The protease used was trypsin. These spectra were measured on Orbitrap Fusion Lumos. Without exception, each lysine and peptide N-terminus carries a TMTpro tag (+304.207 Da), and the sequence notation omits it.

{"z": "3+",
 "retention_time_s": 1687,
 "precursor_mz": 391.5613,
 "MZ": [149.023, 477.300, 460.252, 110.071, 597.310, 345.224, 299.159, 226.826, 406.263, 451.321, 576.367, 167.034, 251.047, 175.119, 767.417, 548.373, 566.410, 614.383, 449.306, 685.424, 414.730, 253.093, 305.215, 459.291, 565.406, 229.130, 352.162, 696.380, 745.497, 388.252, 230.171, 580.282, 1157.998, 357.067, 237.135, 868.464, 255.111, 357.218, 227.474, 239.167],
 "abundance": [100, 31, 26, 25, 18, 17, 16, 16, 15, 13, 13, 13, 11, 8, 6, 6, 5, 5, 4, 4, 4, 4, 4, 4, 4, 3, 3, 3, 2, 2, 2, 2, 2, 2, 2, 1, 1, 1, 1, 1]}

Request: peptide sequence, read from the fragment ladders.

The precursor's neutral mass is 1171.662 Da, given m/z 391.5613 and charge 3+.

The y series is read from the C-terminus and starts from water plus a proton (19.018):
y1 175.119: +156.101 = R
y3 345.224: +170.105 = a gap, perhaps A + V, or G + L/I
y4 460.252: +115.028 = D
y5 597.310: +137.058 = H
y6 696.380: +99.070 = V
y7 767.417: +71.037 = A
Taking the last y ion from MH+ leaves 405.25 = T with the terminal +304.21

Starting from a proton (1.007), the b series reads from the N-terminus:
b1 406.263: +405.256 = T with the terminal +304.21
b2 477.300: +71.037 = A
b3 576.367: +99.067 = V

Result: TAVHD<170.105>R, incomplete where a mass is shown.

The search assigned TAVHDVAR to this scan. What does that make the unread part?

170.105: VA, 170.106 by calculation
Calculated mass 1171.663 Da; observed 1171.662 Da.

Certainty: 99%
Fragment assignments:
110.07	Imm-H
175.12	y1
229.13	y2-NH3
237.14	VH internal
253.09	HD internal
299.16	y5(2+)
305.22	tag ion
345.22	y3
352.16	VHD internal
357.22	b4(2+)
406.26	b1
414.73	b5(2+)
449.31	a2
459.29	b2-H2O
460.25	y4
477.30	b2
548.37	a3
576.37	b3
580.28	y5-NH3
597.31	y5
696.38	y6
767.42	y7